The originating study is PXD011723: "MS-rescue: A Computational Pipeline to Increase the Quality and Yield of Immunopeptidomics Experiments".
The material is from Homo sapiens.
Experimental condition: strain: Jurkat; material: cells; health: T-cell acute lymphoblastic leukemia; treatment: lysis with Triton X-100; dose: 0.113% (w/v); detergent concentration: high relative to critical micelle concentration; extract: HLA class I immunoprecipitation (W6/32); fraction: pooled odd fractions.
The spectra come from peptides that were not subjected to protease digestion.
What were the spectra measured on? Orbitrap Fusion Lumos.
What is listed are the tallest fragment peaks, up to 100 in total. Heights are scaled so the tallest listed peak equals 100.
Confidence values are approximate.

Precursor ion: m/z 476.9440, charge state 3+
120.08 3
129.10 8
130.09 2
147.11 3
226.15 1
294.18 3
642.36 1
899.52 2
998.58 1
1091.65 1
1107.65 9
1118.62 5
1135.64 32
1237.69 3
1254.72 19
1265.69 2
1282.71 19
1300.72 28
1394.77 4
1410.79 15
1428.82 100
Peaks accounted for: imm F = 120.08, y1-H2O = 129.10, y1-NH3 = 130.09, y1 = 147.11, y2 = 294.18, b8 = 899.52, b9 = 998.58, a10 = 1107.65, b10-NH3 = 1118.62, b10 = 1135.64, a11 = 1254.72, b11-NH3 = 1265.69, b11 = 1282.71, y11 = 1300.72, p = 1428.82
Top candidate: KSRGSNLRVHFK (0.90)
PTMs: none; Chemical formula: C62H105N23O16; Calculated monoisotopic mass: 1427.8110 Da; Intensity explained: 90%; Cleavages seen: 5 of 11; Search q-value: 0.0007; Protein match: Large ribosomal subunit protein uL22 (RPL17, P18621); Organism: Homo sapiens; Precursor neutral mass: 1427.810 Da; Order taken from the database: S2-R8